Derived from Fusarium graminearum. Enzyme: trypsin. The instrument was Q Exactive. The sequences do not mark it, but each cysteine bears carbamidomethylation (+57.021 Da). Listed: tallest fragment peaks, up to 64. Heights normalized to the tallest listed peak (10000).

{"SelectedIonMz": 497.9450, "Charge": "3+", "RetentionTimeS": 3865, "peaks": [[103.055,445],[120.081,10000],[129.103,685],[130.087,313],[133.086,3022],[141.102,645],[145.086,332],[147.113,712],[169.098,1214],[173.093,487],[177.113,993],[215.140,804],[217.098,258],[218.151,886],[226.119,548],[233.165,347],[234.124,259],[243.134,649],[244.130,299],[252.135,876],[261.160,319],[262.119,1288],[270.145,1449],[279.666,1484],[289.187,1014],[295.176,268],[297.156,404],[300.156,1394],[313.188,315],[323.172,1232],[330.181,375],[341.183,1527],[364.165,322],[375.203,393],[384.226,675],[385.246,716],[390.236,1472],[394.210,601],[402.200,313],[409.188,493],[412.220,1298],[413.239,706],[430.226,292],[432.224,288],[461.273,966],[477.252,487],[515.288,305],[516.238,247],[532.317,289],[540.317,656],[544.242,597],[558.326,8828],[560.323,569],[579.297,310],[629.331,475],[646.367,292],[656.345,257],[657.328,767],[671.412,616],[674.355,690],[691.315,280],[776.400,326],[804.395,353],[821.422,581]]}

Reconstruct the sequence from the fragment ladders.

The precursor is at m/z 497.9450, its charge is 3+, and its neutral mass is 1490.813 Da.

y series (read from the C-terminus; start 19.018, water plus a proton):
y1 147.113: +128.095 = K
y2 218.151: +71.038 = A
y3 289.187: +71.036 = A
y4 390.236: +101.049 = T
y5 461.273: +71.037 = A
y6 558.326: +97.053 = P
y7 671.412: +113.086 = L/I
Step from the final y ion to the whole peptide (MH+): 820.41 = unidentified residues

b series, N-terminal residue first, counted from a proton (1.007):
b2 243.134: +242.127 = a gap that could be E + L/I, or K + N
b3 300.156: +57.022 = G
b4 413.239: +113.083 = L/I
b6 674.355: +261.116 = a gap that could be F + N
b7 821.422: +147.067 = F

Partial sequence: {242.127}GL{261.116}FLPATAAK. Each L may be isoleucine.

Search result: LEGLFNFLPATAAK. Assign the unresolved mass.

- LE: calculated 242.127, observed 242.127
- FN: calculated 261.111, observed 261.116
Its calculated mass is 1490.813 Da, and the precursor gives 1490.813.

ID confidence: 0.99
Ions assigned:
y1	147.113
y2	218.151
y3	289.187
y4	390.236
y5	461.273
y6	558.326
y6++	279.666
y7	671.412
b2	243.134
b3	300.156
b4	413.239
b6	674.355
b7	821.422
y1-H2O	129.103
y1-NH3	130.087
y6-H2O	540.317
b6-H2O	656.345
b6-NH3	657.328
b7-NH3	804.395
a2	215.140
a4	385.246
int. PA-CO	141.102
int. PA	169.098
int. AT	173.093
int. ATA-H2O	226.119
int. LF-CO	233.165
int. FN-CO	234.124
int. ATA	244.130
int. PAT-H2O	252.135
int. LF	261.160
int. FN	262.119
int. PAT	270.145
int. PATA	341.183
int. LFN	375.203
int. FNF	409.188
int. PATAA	412.220
int. GLFN	432.224
imm(F)	120.081